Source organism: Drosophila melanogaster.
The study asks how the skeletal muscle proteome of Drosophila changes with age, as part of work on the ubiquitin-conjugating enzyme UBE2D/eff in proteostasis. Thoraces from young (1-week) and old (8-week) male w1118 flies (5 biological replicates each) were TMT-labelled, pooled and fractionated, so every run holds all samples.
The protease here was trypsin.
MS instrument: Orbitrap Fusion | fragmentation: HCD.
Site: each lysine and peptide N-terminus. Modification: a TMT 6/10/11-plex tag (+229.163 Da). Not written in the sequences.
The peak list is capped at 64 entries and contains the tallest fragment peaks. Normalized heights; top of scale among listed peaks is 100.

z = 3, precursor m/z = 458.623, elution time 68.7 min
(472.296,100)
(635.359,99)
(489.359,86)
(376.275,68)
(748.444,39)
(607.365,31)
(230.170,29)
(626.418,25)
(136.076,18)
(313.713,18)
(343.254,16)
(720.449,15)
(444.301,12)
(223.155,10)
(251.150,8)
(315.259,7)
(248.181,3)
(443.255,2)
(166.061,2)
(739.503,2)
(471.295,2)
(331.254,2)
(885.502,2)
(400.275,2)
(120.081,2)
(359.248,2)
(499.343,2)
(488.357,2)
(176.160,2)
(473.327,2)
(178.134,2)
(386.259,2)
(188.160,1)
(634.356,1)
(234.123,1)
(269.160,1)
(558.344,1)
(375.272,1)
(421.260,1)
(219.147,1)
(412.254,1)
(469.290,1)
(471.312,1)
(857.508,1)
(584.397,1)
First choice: LEYIHLK
Confidence: 0.99
Other contenders: -
Formula: C60[13C]8H110N12[15N]2O15 | Matched intensity: 94% | Bonds covered: 6 of 6 | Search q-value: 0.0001 | Taxon: Drosophila melanogaster | Stretches of unproven order: none
Ions assigned:
472.296,b2
635.359,b3
489.359,y2
376.275,y1
748.444,b4
607.365,a3
230.170,whole tag
626.418,y3
136.076,imm(Y)
313.713,y3^2
343.254,b1
720.449,a4
444.301,a2
223.155,internal IH-CO
251.150,internal IH
315.259,a1
443.255,b5^2
739.503,y4
885.502,b5
359.248,y1-NH3
857.508,a5